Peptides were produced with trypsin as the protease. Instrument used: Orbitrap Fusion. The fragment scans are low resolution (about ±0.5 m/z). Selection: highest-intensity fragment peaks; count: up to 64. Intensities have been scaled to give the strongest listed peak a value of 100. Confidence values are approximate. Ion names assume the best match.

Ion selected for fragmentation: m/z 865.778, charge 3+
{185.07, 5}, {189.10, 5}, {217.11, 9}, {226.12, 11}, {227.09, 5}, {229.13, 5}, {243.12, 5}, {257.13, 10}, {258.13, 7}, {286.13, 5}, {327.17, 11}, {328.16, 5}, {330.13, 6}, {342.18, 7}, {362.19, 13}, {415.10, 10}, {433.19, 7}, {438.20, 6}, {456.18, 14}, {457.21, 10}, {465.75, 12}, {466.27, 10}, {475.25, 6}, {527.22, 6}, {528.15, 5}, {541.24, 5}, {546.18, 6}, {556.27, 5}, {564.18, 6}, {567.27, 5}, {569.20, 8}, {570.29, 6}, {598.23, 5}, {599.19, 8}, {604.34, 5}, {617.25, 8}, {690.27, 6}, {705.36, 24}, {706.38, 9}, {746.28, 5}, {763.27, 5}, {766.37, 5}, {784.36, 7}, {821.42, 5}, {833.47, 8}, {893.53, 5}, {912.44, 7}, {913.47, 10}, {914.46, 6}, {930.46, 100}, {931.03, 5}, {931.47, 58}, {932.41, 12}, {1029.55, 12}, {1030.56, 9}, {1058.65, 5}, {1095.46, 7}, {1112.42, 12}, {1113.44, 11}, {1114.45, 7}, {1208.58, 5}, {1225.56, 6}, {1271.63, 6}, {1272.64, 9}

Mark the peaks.
362.19 y3, 475.25 y4, 604.34 y5, 705.36 y6, 833.47 y7, 930.46 y8, 465.75 y8^2, 1029.55 y9, 1271.63 y11, 217.11 b2, 433.19 b4, 546.18 b5, 617.25 b6, 1112.42 b10, 1225.56 b11, 257.13 y2-18, 912.44 y8-18, 913.47 y8-17, 286.13 b3-18, 415.10 b4-18, 599.19 b6-18, 746.28 b7-18, 1095.46 b10-17, 1208.58 b11-17, 189.10 a2, 706.38 y6 iso1, 914.46 y8-17 iso1, 1030.56 y9 iso1

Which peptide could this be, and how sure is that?
SESELAFYNALVELVPQTEISQK
Est. probability: 99%

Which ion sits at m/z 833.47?
m/z 833.47 corresponds to y7, i.e. the last 7 residues (QTEISQK), charge 1+.